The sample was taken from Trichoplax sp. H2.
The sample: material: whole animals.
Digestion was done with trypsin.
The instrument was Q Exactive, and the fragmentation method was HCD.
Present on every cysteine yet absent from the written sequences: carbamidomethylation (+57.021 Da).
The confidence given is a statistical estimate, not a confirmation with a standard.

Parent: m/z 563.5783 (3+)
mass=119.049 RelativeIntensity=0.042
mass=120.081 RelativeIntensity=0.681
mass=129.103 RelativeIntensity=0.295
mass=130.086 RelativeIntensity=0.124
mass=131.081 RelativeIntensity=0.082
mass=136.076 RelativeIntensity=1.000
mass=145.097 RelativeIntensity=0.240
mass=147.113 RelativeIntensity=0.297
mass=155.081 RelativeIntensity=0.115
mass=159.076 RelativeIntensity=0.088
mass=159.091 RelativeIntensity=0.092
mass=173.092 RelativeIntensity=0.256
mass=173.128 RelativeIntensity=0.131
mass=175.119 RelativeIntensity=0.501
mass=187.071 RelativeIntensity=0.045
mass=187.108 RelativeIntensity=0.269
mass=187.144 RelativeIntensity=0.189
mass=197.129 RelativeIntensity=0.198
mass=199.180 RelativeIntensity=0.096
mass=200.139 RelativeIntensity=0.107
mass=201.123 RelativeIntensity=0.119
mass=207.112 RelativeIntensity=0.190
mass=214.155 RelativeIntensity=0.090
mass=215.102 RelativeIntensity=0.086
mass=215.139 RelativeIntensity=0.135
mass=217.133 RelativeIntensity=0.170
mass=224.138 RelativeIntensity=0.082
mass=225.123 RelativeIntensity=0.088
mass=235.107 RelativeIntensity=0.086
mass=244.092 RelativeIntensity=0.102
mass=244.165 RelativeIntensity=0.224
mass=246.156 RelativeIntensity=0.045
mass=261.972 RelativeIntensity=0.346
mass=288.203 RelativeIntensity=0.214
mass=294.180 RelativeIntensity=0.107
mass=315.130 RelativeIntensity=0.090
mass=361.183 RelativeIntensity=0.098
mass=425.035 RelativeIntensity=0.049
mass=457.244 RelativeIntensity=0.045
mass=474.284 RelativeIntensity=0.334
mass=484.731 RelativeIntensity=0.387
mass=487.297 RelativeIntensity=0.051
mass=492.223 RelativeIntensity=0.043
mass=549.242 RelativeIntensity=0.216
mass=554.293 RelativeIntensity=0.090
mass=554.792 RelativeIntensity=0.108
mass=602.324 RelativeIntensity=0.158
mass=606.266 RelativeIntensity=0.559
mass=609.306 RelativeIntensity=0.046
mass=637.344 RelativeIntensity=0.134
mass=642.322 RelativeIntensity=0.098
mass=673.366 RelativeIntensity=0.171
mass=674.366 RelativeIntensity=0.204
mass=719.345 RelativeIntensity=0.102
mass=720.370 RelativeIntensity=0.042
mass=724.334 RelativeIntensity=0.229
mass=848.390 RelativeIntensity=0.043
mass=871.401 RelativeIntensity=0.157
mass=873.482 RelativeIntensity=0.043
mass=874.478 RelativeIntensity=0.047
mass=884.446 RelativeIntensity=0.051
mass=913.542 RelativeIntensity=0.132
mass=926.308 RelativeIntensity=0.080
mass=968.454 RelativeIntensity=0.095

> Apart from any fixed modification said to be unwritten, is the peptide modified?
No, there is none to report.

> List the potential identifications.
SFQDAYEELGGMGER, probability 99%

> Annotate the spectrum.
imm Y	136.076
imm F	120.081
y6	606.266
y1	175.119
y5	549.242
a2	207.112
y7	719.345
y3	361.183
internal QDA	315.130
b2	235.107
y4	492.223
y8	848.390

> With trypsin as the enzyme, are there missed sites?
Zero missed sites.

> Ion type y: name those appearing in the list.
y1, y3, y4, y5, y6, y7 and y8.

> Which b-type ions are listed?
b2.